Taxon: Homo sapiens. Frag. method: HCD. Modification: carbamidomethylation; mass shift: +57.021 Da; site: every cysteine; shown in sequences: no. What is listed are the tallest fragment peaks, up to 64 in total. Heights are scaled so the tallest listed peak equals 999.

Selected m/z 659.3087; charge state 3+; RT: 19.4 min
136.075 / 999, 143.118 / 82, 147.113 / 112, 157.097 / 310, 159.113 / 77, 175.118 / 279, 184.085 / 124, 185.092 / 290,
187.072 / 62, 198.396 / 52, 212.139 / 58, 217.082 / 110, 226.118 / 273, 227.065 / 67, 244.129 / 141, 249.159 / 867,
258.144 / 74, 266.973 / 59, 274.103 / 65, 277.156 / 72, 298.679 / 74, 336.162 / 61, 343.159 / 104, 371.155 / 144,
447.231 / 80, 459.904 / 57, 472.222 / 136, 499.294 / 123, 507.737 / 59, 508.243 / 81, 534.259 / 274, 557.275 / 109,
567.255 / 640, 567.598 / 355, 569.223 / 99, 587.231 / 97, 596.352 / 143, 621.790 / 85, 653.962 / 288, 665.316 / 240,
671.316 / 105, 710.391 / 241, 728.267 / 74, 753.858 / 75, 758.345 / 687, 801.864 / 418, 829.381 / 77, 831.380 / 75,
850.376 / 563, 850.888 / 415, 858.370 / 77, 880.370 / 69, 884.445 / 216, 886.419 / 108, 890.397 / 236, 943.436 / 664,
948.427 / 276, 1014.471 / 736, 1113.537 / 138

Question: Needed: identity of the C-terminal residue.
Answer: The residue is arginine (R).

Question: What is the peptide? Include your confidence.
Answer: {"YIPSGESEVAGGASHSSGQR": "high"}

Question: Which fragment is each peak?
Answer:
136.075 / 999 [imm. Y], 143.118 / 82 [none], 147.113 / 112 [none], 157.097 / 310 [int PS-CO], 159.113 / 77 [none], 175.118 / 279 [y1], 184.085 / 124 [none], 185.092 / 290 [int PS],
187.072 / 62 [int GE], 198.396 / 52 [none], 212.139 / 58 [none], 217.082 / 110 [int ES], 226.118 / 273 [none], 227.065 / 67 [none], 244.129 / 141 [none], 249.159 / 867 [a2],
258.144 / 74 [none], 266.973 / 59 [none], 274.103 / 65 [int SGE], 277.156 / 72 [b2], 298.679 / 74 [none], 336.162 / 61 [y6++], 343.159 / 104 [none], 371.155 / 144 [int PSGE],
447.231 / 80 [y4], 459.904 / 57 [none], 472.222 / 136 [y10++], 499.294 / 123 [none], 507.737 / 59 [y11++], 508.243 / 81 [none], 534.259 / 274 [y5], 557.275 / 109 [y12++],
567.255 / 640 [y18+++], 567.598 / 355 [none], 569.223 / 99 [none], 587.231 / 97 [int PSGESE], 596.352 / 143 [none], 621.790 / 85 [y13++], 653.962 / 288 [none], 665.316 / 240 [y14++],
671.316 / 105 [y6], 710.391 / 241 [none], 728.267 / 74 [none], 753.858 / 75 [none], 758.345 / 687 [y7], 801.864 / 418 [y17++], 829.381 / 77 [y8], 831.380 / 75 [none],
850.376 / 563 [y18++], 850.888 / 415 [none], 858.370 / 77 [none], 880.370 / 69 [none], 884.445 / 216 [none], 886.419 / 108 [y9], 890.397 / 236 [none], 943.436 / 664 [y10],
948.427 / 276 [none], 1014.471 / 736 [y11], 1113.537 / 138 [y12]